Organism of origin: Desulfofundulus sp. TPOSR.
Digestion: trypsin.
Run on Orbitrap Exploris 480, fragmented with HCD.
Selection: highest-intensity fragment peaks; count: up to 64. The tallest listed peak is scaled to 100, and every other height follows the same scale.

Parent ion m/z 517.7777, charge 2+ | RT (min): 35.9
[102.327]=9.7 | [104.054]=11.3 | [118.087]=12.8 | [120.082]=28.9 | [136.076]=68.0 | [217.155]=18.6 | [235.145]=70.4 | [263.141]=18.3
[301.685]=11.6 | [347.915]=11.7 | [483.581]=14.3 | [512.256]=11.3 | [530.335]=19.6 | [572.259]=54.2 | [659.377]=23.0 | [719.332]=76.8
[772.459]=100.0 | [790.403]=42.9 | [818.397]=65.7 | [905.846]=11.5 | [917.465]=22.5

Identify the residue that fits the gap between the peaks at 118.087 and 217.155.
Between the peaks lies a gap of 99.068, matching valine (V), for which the residue mass is 99.068.

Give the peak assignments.
y1 at 118.087 | y2 at 217.155 | b4 at 572.259 | b5 at 719.332 | b6 at 818.397 | b7 at 917.465 | a6 at 790.403 | imm(F) at 120.082

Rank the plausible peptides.
RNWDFVVV (confidence 0.98)

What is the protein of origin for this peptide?
Flavorubredoxin (SAMN02745219_01640, A0A1M6G5M6, Desulfofundulus thermosubterraneus), residues 115 to 122.

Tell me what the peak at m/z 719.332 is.
The peak at m/z 719.332 is the ion b5, which here means the first 5 residues (RNWDF), charge 1+.